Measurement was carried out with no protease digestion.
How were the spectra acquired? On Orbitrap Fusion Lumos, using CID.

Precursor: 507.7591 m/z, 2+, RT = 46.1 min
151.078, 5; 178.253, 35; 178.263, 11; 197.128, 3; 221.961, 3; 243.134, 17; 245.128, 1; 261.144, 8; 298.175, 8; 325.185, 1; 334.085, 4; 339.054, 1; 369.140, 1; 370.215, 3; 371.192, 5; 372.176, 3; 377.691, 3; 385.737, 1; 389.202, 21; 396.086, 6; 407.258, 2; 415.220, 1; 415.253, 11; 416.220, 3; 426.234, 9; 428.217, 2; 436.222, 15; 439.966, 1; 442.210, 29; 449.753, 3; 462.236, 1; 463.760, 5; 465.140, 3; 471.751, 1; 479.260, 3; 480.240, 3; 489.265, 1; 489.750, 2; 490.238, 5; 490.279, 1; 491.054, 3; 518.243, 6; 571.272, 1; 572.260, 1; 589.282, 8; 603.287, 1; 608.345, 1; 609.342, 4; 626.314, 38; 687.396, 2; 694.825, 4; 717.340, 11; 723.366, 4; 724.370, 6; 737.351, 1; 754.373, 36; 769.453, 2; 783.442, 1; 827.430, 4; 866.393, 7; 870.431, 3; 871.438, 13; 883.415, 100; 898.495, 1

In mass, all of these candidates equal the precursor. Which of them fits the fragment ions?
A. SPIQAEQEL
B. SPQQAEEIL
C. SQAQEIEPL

Best fit: A

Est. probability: 0.99
Fragment annotation: y2-H2O = 243.134 | y2 = 261.144 | b3 = 298.175 | y3-H2O = 371.192 | y3-NH3 = 372.176 | y3 = 389.202 | b4 = 426.234 | b5-H2O = 479.260 | b5-NH3 = 480.240 | y4 = 518.243 | y5-H2O = 571.272 | y5-NH3 = 572.260 | y5 = 589.282 | b6 = 626.314 | y6 = 717.340 | b7-NH3 = 737.351 | b7 = 754.373 | b8-NH3 = 866.393 | b8 = 883.415